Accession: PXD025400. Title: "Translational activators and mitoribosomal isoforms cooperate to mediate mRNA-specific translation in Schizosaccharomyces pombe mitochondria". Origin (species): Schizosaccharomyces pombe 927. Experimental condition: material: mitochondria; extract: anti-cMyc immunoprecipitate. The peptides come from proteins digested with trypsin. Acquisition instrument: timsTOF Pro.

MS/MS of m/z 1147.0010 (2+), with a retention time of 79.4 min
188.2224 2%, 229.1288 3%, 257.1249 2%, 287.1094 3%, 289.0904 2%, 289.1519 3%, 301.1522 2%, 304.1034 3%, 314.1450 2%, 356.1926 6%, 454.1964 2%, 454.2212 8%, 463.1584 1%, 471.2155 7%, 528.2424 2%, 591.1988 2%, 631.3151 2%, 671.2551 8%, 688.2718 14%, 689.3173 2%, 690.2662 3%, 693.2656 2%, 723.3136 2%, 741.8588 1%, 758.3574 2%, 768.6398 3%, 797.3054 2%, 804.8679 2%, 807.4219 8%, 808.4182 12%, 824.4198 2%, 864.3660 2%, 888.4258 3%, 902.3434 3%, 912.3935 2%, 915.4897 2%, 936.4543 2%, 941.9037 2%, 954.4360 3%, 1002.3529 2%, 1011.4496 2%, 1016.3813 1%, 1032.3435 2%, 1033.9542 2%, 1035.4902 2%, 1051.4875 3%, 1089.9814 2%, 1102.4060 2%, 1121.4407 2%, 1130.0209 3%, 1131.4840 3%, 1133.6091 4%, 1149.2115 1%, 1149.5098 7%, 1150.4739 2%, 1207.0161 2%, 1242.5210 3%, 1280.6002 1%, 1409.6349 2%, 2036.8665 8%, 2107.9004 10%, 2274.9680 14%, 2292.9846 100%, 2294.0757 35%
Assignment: NAAVDGC[+57.0215]PDDNLDEPGSLFMR (secure, 99%)
Modifications: carbamidomethylation on C7 | Theoretical neutral mass: 2291.9787 Da | Precursor mass error: +3.8 ppm | Explained intensity: 52% | Backbone bonds with an ion: 10 of 20 | Protein: Endopolyphosphatase (ppn1, Q9C1W8) | Position in protein: 240-260 | Neutral mass: 2291.987 Da | Order taken from the database: P8-L12, P15-R21
Peak assignments: 807.4219: y7; 936.4543: y8; 1051.4875: y9; 2036.8665: y18; 2107.9004: y19; 1089.9814: y20(2+); 257.1249: b3; 356.1926: b4; 471.2155: b5; 528.2424: b6; 688.2718: b7; 1242.5210: b12; 454.1964: b5-17; 671.2551: b7-17; 229.1288: a3; 2292.9846: parent